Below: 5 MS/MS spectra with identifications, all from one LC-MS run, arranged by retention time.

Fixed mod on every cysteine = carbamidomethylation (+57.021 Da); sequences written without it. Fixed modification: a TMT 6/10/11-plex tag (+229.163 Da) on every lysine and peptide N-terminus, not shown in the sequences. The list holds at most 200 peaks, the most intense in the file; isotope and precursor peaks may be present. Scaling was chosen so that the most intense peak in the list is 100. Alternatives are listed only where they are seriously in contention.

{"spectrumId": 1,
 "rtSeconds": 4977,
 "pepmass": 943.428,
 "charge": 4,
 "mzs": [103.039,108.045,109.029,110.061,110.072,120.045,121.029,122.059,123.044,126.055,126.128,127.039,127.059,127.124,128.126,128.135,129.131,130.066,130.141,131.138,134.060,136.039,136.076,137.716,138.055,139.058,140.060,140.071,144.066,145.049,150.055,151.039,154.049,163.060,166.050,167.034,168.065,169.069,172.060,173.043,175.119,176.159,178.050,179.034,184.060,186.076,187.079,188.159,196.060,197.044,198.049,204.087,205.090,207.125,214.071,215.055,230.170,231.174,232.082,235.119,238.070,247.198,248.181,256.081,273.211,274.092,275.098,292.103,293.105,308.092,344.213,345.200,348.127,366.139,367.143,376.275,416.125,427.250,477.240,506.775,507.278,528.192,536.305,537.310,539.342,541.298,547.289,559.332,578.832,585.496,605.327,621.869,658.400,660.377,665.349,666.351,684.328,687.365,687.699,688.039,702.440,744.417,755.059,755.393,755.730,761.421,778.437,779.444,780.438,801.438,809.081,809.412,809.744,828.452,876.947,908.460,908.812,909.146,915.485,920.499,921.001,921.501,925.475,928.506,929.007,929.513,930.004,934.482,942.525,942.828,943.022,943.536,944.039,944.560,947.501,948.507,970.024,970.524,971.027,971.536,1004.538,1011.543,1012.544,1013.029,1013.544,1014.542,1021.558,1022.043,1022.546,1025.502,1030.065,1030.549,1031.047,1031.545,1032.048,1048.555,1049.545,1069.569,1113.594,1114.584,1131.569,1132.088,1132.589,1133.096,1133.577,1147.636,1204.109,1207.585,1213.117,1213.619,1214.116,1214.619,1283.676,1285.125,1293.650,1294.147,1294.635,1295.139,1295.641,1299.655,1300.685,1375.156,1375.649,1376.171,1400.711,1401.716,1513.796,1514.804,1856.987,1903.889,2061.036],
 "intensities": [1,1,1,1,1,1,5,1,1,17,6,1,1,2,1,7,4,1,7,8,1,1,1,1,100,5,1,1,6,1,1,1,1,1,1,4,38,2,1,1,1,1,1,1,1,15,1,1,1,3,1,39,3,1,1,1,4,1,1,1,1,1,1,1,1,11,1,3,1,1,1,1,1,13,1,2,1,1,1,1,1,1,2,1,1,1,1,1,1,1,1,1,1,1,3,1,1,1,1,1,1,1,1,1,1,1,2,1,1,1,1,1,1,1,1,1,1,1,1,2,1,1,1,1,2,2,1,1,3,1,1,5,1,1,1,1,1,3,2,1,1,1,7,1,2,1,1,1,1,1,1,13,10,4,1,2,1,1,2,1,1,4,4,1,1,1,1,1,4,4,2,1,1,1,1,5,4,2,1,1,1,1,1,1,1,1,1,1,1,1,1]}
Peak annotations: reporter ion at 126.128, reporter ion at 127.124, reporter ion at 128.126, reporter ion at 128.135, reporter ion at 129.131, reporter ion at 130.141, reporter ion at 131.138, HexNAc fragment oxonium at 138.055, HexNAc fragment oxonium isotope at 139.058, HexNAc fragment oxonium 2nd isotope at 140.060, HexNAc fragment oxonium at 144.066, HexNAc-2H2O oxonium at 168.065, HexNAc-2H2O oxonium isotope at 169.069, HexNAc-H2O oxonium at 186.076, HexNAc-H2O oxonium isotope at 187.079, HexNAc oxonium at 204.087, HexNAc oxonium isotope at 205.090, int PH-CO at 207.125, cleaved tag at 230.170, cleaved tag isotope at 231.174, int PH at 235.119, NeuAc-H2O oxonium at 274.092, NeuAc-H2O oxonium isotope at 275.098, NeuAc oxonium at 292.103, NeuAc oxonium isotope at 293.105, HexHexNAc oxonium at 366.139, HexHexNAc oxonium isotope at 367.143, y1 at 376.275, y2 at 536.305, y2 isotope at 537.310, y3 at 665.349, y3 isotope at 666.351, Y1+++ at 687.365, Y1+++ isotope at 687.699, Y1+++ 2nd isotope at 688.039, y4 at 778.437, y4 isotope at 779.444, Y0++ at 929.007, Y0++ isotope at 929.513, y6 at 1012.544, y6 isotope at 1013.544, y6 2nd isotope at 1014.542, Y1++ at 1030.549, Y1++ isotope at 1031.047, Y1++ 2nd isotope at 1031.545, Y1++ 3rd isotope at 1032.048, y7 at 1113.594, Y2++ at 1132.088, Y2++ isotope at 1132.589, Y2++ 2nd isotope at 1133.096, Y3++ at 1213.117, Y3++ isotope at 1213.619, Y3++ 2nd isotope at 1214.116, Y3++ 3rd isotope at 1214.619, Y4++ at 1294.147
First choice: N[Glycan:HexNAc4Hex5NeuAc1]LTWTPHIECK
Certainty: fairly confident, 90%

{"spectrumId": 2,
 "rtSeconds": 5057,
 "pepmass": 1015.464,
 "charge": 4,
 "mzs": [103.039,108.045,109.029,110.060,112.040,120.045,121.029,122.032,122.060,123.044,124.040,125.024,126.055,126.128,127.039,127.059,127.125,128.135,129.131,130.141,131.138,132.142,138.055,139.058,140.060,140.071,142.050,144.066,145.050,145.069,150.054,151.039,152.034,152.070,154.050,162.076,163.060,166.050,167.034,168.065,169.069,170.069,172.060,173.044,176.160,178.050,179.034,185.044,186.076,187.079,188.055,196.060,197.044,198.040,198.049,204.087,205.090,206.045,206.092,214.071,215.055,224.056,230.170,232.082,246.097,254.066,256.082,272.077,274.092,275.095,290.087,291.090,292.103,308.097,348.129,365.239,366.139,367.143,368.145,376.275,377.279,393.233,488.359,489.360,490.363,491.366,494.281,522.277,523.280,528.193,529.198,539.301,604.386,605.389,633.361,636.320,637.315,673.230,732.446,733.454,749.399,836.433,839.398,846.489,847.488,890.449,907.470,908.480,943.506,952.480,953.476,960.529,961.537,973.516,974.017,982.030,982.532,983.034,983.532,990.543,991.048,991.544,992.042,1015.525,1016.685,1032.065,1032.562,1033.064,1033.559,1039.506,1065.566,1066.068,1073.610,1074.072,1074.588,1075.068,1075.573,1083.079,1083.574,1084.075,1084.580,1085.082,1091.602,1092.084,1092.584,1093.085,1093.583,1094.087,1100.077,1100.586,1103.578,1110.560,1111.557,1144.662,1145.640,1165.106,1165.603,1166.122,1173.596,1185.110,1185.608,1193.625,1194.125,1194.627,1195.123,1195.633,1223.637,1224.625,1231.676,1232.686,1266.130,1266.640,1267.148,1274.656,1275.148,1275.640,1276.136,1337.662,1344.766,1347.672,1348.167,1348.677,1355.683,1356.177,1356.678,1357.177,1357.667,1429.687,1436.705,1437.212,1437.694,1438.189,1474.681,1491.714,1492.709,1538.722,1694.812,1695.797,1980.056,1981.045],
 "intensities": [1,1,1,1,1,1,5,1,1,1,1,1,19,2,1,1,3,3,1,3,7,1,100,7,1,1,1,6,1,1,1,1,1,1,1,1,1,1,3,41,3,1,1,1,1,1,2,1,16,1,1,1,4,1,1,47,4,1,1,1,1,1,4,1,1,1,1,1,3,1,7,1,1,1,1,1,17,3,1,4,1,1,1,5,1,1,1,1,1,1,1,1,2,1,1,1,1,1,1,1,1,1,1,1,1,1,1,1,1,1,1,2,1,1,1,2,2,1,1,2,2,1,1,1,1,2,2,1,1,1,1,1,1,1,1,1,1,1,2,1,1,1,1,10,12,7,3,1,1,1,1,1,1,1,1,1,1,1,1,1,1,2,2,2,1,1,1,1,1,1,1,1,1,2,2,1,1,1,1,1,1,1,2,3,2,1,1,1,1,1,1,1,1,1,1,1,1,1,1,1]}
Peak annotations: reporter ion at 126.128, reporter ion at 127.125, reporter ion at 128.135, reporter ion at 129.131, reporter ion at 130.141, reporter ion at 131.138, reporter ion isotope at 132.142, HexNAc fragment oxonium at 138.055, HexNAc fragment oxonium isotope at 139.058, HexNAc fragment oxonium 2nd isotope at 140.060, HexNAc fragment oxonium at 144.066, HexNAc fragment oxonium isotope at 145.069, HexNAc-2H2O oxonium at 168.065, HexNAc-2H2O oxonium isotope at 169.069, HexNAc-H2O oxonium at 186.076, HexNAc-H2O oxonium isotope at 187.079, HexNAc oxonium at 204.087, HexNAc oxonium isotope at 205.090, HexNAc oxonium 2nd isotope at 206.092, cleaved tag at 230.170, HexHexNAc oxonium at 366.139, HexHexNAc oxonium isotope at 367.143, HexHexNAc oxonium 2nd isotope at 368.145, y1 at 376.275, y1 isotope at 377.279, b1 at 393.233, y2 at 489.360, y2 isotope at 490.363, y2 2nd isotope at 491.366, y3 at 604.386, y3 isotope at 605.389, y6 at 960.529, y6 isotope at 961.537, Y0++ at 990.543, Y0++ isotope at 991.048, Y0++ 2nd isotope at 991.544, Y0++ 3rd isotope at 992.042, Y1++ at 1092.084, Y1++ isotope at 1092.584, Y1++ 2nd isotope at 1093.085, Y1++ 3rd isotope at 1093.583, Y2++ at 1193.625, Y2++ isotope at 1194.125, Y2++ 2nd isotope at 1194.627, Y2++ 3rd isotope at 1195.123, Y3++ at 1274.656, Y3++ isotope at 1275.148, Y3++ 2nd isotope at 1275.640, Y3++ 3rd isotope at 1276.136, Y4++ at 1355.683, Y4++ isotope at 1356.177, Y4++ 2nd isotope at 1356.678, Y4++ 3rd isotope at 1357.177
First choice: YENLSAINNQDIK plus an N-glycan near 2077 Da; its composition is open, taking the precursor as the M+2 isotope peak
Certainty: fairly confident, 90%

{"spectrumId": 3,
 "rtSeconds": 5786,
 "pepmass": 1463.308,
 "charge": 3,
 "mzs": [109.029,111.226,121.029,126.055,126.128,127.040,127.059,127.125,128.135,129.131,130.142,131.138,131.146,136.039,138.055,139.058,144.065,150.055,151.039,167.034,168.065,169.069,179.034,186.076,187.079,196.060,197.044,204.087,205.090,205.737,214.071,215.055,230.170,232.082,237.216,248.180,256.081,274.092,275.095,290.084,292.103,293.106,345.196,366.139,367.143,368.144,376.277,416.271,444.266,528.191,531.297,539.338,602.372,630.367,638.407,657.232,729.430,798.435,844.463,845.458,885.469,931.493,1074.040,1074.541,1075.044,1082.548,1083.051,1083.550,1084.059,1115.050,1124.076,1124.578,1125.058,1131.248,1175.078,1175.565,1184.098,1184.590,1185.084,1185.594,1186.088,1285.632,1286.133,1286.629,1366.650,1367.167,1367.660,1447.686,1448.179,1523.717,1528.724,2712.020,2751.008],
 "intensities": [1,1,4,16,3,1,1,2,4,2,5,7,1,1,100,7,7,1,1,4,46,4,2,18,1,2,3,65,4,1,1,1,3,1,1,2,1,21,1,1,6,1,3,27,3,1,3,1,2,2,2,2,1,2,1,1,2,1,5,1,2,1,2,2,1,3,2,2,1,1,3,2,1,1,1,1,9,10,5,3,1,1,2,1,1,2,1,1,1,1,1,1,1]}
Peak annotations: reporter ion at 126.128, reporter ion at 127.125, reporter ion at 128.135, reporter ion at 129.131, reporter ion at 130.142, reporter ion at 131.138, reporter ion at 131.146, HexNAc fragment oxonium at 138.055, HexNAc fragment oxonium isotope at 139.058, HexNAc fragment oxonium at 144.065, HexNAc-2H2O oxonium at 168.065, HexNAc-2H2O oxonium isotope at 169.069, HexNAc-H2O oxonium at 186.076, HexNAc-H2O oxonium isotope at 187.079, HexNAc oxonium at 204.087, HexNAc oxonium isotope at 205.090, cleaved tag at 230.170, b1 at 345.196, HexHexNAc oxonium at 366.139, HexHexNAc oxonium isotope at 367.143, HexHexNAc oxonium 2nd isotope at 368.144, y1 at 376.277, b2 at 444.266, Hex2HexNAc oxonium at 528.191, b3 at 531.297, y2 at 539.338, a4 at 602.372, b4 at 630.367, y3 at 638.407, b5 at 729.430, b6 at 844.463, y5 at 885.469, Y0++ at 1082.548, Y0++ isotope at 1083.051, Y0++ 2nd isotope at 1083.550, Y0++ 3rd isotope at 1084.059, Y1++ at 1184.098, Y1++ isotope at 1184.590, Y1++ 2nd isotope at 1185.084, Y1++ 3rd isotope at 1185.594, Y2++ at 1285.632, Y2++ isotope at 1286.133, Y2++ 2nd isotope at 1286.629, b11 at 1366.650, b11 isotope at 1367.660, Y4++ at 1447.686, Y4++ isotope at 1448.179
First choice: DVSVVDSANYSCVYK carrying about 2223 Da of N-glycan of unsettled composition, taking the precursor as the M+1 isotope peak
Certainty: fairly confident, 90%

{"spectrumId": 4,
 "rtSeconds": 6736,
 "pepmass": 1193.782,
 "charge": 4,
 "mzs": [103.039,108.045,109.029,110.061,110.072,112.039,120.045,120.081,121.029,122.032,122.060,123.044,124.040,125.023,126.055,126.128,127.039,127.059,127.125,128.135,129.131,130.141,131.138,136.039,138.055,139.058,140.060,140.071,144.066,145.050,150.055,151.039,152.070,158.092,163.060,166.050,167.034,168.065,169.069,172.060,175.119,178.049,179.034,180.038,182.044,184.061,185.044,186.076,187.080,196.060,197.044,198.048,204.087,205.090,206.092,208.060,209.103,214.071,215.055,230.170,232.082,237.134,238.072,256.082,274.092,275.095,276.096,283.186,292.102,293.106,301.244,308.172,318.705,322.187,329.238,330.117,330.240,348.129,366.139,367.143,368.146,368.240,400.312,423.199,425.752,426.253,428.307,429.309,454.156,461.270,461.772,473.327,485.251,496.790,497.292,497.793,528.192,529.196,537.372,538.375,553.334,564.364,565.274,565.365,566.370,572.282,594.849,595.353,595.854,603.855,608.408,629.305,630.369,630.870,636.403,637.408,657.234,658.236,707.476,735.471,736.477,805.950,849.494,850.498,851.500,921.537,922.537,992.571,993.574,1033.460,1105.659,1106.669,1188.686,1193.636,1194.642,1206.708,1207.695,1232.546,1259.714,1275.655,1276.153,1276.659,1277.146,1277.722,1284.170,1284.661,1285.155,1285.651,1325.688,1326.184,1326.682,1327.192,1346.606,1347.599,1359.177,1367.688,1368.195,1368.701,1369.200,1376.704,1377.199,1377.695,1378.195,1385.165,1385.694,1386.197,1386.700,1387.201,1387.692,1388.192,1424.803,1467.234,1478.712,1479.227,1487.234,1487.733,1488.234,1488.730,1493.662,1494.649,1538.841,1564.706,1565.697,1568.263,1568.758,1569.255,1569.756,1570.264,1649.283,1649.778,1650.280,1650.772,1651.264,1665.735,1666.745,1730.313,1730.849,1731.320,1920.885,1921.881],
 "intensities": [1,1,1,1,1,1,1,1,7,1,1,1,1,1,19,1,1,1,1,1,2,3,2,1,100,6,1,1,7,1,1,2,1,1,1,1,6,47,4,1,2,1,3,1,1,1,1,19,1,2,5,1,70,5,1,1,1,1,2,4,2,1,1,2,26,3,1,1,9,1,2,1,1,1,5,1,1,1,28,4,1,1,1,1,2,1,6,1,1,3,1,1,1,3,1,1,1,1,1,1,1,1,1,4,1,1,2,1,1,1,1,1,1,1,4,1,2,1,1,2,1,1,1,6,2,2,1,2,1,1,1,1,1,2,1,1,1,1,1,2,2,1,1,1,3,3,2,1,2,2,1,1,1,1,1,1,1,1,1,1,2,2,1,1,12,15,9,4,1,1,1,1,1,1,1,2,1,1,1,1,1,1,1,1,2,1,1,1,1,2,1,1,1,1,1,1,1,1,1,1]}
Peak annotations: reporter ion at 126.128, reporter ion at 127.125, reporter ion at 128.135, reporter ion at 129.131, reporter ion at 130.141, reporter ion at 131.138, HexNAc fragment oxonium at 138.055, HexNAc fragment oxonium isotope at 139.058, HexNAc fragment oxonium 2nd isotope at 140.060, HexNAc fragment oxonium at 144.066, HexNAc-2H2O oxonium at 168.065, HexNAc-2H2O oxonium isotope at 169.069, y1 at 175.119, HexNAc-H2O oxonium at 186.076, HexNAc-H2O oxonium isotope at 187.080, HexNAc oxonium at 204.087, HexNAc oxonium isotope at 205.090, HexNAc oxonium 2nd isotope at 206.092, int HA at 209.103, cleaved tag at 230.170, int VH at 237.134, NeuAc-H2O oxonium at 274.092, NeuAc-H2O oxonium isotope at 275.095, NeuAc-H2O oxonium 2nd isotope at 276.096, NeuAc oxonium at 292.102, NeuAc oxonium isotope at 293.106, a1 at 301.244, int VHA at 308.172, b1 at 329.238, b1 isotope at 330.240, HexHexNAc oxonium at 366.139, HexHexNAc oxonium isotope at 367.143, HexHexNAc oxonium 2nd isotope at 368.146, int HAVD at 423.199, b6++ at 425.752, b6++ isotope at 426.253, b2 at 428.307, b2 isotope at 429.309, b7++ at 461.270, b7++ isotope at 461.772, b8++ at 496.790, b8++ isotope at 497.292, b8++ 2nd isotope at 497.793, Hex2HexNAc oxonium at 528.192, Hex2HexNAc oxonium isotope at 529.196, b3 at 565.365, b3 isotope at 566.370, b10-H2O++ at 594.849, b10-H2O++ isotope at 595.353, b10-H2O++ 2nd isotope at 595.854, a4 at 608.408, y5 at 629.305, b4 at 636.403, b4 isotope at 637.408, HexHexNAcNeuAc oxonium at 657.234, HexHexNAcNeuAc oxonium isotope at 658.236, a5 at 707.476, b5 at 735.471, b5 isotope at 736.477, b6 at 850.498, b6 isotope at 851.500, b7 at 921.537, b7 isotope at 922.537, b8 at 992.571, b8 isotope at 993.574, b9 at 1105.659, b9 isotope at 1106.669, Y0++ at 1284.170, Y0++ isotope at 1284.661, Y0++ 2nd isotope at 1285.155, Y0++ 3rd isotope at 1285.651, Y1++ at 1385.694, Y1++ isotope at 1386.197, Y1++ 2nd isotope at 1386.700, Y1++ 3rd isotope at 1387.201, Y2++ at 1487.234, Y2++ isotope at 1487.733, Y2++ 2nd isotope at 1488.234, Y2++ 3rd isotope at 1488.730, Y3++ at 1568.263, Y3++ isotope at 1568.758, Y3++ 2nd isotope at 1569.255, Y3++ 3rd isotope at 1569.756
First choice: VVHAVDAALTAFNAQSN[Glycan:HexNAc4Hex5NeuAc2]GSYFR
Certainty: fairly confident, 90%
Protein match: Alpha-2-HS-glycoprotein (AHSG, A0A8C0P2U0)

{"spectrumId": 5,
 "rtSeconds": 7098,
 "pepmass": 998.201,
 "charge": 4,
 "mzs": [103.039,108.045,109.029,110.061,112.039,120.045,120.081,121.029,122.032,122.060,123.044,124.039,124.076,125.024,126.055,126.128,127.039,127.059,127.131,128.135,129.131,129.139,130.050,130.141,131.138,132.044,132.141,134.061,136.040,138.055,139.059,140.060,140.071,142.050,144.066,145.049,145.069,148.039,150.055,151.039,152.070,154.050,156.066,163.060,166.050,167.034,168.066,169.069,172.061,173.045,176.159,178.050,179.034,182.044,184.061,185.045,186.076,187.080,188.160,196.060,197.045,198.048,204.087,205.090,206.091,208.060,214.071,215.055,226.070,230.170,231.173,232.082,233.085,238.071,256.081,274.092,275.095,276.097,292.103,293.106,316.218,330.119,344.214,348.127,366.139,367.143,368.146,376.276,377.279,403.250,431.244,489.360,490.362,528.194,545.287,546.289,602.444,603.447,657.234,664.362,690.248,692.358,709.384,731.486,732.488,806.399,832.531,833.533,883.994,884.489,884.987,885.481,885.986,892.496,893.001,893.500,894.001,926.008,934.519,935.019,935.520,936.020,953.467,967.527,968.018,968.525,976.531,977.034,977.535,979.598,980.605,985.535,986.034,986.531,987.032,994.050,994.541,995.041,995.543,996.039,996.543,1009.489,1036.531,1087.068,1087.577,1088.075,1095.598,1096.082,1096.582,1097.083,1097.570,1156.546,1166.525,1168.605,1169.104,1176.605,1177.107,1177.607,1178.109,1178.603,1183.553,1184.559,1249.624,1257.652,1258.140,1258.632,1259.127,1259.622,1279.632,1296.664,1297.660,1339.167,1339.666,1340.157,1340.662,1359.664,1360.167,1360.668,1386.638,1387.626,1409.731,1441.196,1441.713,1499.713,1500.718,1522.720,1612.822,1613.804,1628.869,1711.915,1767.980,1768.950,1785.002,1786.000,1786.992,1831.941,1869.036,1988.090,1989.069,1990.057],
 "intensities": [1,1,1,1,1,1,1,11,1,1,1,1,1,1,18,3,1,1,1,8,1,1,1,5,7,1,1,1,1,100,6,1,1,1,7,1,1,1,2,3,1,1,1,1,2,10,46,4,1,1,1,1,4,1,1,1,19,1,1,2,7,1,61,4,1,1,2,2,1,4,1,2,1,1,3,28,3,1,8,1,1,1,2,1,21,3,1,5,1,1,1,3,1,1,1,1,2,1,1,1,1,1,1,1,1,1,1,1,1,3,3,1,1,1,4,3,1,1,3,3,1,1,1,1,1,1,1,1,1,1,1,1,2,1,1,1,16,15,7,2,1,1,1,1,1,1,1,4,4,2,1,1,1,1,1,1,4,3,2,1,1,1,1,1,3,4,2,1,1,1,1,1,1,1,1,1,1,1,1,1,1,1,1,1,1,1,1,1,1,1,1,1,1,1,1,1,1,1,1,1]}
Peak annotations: reporter ion at 126.128, reporter ion at 127.131, reporter ion at 128.135, reporter ion at 129.131, reporter ion at 129.139, reporter ion at 130.141, reporter ion at 131.138, reporter ion isotope at 132.141, HexNAc fragment oxonium at 138.055, HexNAc fragment oxonium isotope at 139.059, HexNAc fragment oxonium 2nd isotope at 140.060, HexNAc fragment oxonium at 144.066, HexNAc fragment oxonium isotope at 145.069, HexNAc-2H2O oxonium at 168.066, HexNAc-2H2O oxonium isotope at 169.069, HexNAc-H2O oxonium at 186.076, HexNAc-H2O oxonium isotope at 187.080, HexNAc oxonium at 204.087, HexNAc oxonium isotope at 205.090, HexNAc oxonium 2nd isotope at 206.091, cleaved tag at 230.170, cleaved tag isotope at 231.173, NeuAc-H2O oxonium at 274.092, NeuAc-H2O oxonium isotope at 275.095, NeuAc-H2O oxonium 2nd isotope at 276.097, NeuAc oxonium at 292.103, NeuAc oxonium isotope at 293.106, b1 at 344.214, HexHexNAc oxonium at 366.139, HexHexNAc oxonium isotope at 367.143, HexHexNAc oxonium 2nd isotope at 368.146, y1 at 376.276, y1 isotope at 377.279, y2 at 489.360, y2 isotope at 490.362, b3 at 545.287, b3 isotope at 546.289, y3 at 602.444, y3 isotope at 603.447, HexHexNAcNeuAc oxonium at 657.234, y5 at 832.531, y5 isotope at 833.533, Y0++ at 893.001, Y0++ isotope at 893.500, Y0++ 2nd isotope at 894.001, Y1++ at 994.541, Y1++ isotope at 995.041, Y1++ 2nd isotope at 995.543, Y1++ 3rd isotope at 996.039, Y2++ at 1096.082, Y2++ isotope at 1096.582, Y2++ 2nd isotope at 1097.083, Y3++ at 1177.107, Y3++ isotope at 1177.607, Y3++ 2nd isotope at 1178.109, Y3++ 3rd isotope at 1178.603, Y4++ at 1258.140, Y4++ isotope at 1258.632, Y4++ 2nd isotope at 1259.127, Y4++ 3rd isotope at 1259.622, Y5++ at 1339.167, Y5++ isotope at 1339.666, Y5++ 2nd isotope at 1340.157, Y5++ 3rd isotope at 1340.662, Y1 at 1988.090
First choice: NSNFN[Glycan:HexNAc4Hex5NeuAc2]FTELLK
Certainty: fairly confident, 90%

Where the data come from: The sample was obtained from Canis lupus familiaris. The protease used was trypsin. Data acquired on Q Exactive Plus.